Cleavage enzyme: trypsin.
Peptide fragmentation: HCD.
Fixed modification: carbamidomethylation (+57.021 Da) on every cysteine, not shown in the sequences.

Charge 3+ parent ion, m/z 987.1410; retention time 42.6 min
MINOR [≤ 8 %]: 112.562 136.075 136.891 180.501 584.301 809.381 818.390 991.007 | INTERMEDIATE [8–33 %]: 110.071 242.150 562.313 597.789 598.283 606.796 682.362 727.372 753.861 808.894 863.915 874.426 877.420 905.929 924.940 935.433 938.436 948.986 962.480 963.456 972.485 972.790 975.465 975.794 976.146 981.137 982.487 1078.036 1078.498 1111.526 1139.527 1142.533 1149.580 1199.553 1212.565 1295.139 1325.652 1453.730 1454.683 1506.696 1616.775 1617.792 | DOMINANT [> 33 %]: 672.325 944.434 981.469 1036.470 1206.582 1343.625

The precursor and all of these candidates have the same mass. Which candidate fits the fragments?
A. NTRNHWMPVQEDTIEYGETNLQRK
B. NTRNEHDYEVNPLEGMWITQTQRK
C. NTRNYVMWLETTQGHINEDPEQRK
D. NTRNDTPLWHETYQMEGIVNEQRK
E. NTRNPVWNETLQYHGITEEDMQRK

(E)
b and y ions matched in the spectrum: 2 for A, 0 for B, 0 for C, 1 for D and 25 for E.

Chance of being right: 0.99
Fragment matches: 110.07 (imm(H)); 136.08 (imm(Y)); 242.15 (int. LQ); 562.31 (y4); 597.79 (b10-18^2); 598.28 (b10-17^2); 606.80 (b10^2); 672.33 (y11^2); 682.36 (b6); 727.37 (b12^2); 753.86 (y12^2); 808.89 (b13^2); 809.38 (y13-17^2); 874.43 (y14^2); 877.42 (b14^2); 905.93 (b15^2); 924.94 (y15^2); 935.43 (y7); 962.48 (b16^2); 981.14 (precursor-18^3); 981.47 (precursor-17^3); 982.49 (b8); 1036.47 (y8); 1111.53 (b9); 1139.53 (y18^2); 1199.55 (b20^2); 1206.58 (y10); 1212.57 (b10); 1325.65 (b11); 1343.63 (y11); 1453.73 (b12); 1506.70 (y12); 1616.78 (b13); 1617.79 (b13+i)